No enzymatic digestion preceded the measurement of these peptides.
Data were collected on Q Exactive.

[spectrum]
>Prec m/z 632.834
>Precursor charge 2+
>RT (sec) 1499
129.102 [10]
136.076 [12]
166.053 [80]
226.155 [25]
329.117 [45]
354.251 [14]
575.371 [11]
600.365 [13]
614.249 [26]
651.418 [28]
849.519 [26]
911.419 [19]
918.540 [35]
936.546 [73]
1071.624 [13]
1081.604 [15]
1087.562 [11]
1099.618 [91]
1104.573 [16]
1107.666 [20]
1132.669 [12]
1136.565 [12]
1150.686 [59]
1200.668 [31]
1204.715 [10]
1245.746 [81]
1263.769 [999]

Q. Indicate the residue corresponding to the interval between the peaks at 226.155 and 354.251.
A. The gap comes to 128.096. The residue that fits is lysine (K), residue mass 128.095.

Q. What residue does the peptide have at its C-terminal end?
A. M = methionine.

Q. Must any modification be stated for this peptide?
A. Yes, the peptide is modified: oxidation on M11.

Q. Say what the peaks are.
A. 166.053 (y1+ +M[+15.9949]) | 329.117 (y2+ +Y) | 614.249 (y5+ +PTS) | 911.419 (y8+ +PLS) | 1136.565 (y10+ +PK) | 226.155 (b2+ +KP) | 354.251 (b3+ +K) | 651.418 (b6+ +PLS) | 849.519 (b8+ +PT) | 936.546 (b9+ +S) | 1099.618 (b10+ +Y) | 918.540 (b9-H2O+) | 1081.604 (b10-H2O+) | 1071.624 (a10+) | 136.076 (Imm-Y)

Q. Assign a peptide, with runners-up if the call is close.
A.
1. KPKPLSPTSYM[+15.9949] - 99%

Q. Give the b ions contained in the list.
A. b2, b3, b6, b8, b9 and b10.